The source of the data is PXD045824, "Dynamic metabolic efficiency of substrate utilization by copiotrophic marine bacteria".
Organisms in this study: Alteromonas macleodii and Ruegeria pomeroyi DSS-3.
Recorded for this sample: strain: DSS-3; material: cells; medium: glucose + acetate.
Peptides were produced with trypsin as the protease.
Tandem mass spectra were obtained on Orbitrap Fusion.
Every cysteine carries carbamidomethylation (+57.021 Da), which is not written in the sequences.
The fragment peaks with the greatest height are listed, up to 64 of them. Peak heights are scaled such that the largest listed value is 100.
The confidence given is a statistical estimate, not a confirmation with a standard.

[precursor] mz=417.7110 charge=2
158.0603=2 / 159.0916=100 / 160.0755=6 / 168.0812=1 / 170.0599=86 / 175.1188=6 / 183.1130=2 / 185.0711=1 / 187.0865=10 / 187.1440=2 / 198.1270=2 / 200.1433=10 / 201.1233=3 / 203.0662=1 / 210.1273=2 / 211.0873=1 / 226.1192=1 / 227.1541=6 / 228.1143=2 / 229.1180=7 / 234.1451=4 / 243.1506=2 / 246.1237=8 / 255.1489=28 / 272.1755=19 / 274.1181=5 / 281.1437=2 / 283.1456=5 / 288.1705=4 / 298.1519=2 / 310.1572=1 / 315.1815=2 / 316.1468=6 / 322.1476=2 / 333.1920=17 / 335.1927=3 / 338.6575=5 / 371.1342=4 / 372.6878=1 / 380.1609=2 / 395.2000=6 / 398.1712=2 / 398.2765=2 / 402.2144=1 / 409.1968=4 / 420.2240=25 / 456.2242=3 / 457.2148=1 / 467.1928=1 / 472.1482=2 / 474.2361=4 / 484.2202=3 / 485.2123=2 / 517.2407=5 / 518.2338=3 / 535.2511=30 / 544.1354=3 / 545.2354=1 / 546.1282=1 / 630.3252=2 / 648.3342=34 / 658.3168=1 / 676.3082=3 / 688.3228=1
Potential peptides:
  MAADISAR (prob. 0.80)
  anything else (prob. 0.20)
Observed mass: 833.407 Da
Peak annotations: y1 (175.1188), b2-H2O (185.0711), a3 (246.1237), b3 (274.1181), y3-H2O (315.1815), y3 (333.1920), b4-H2O (371.1342), parent-NH3²⁺ (409.1968), b5-H2O (484.2202)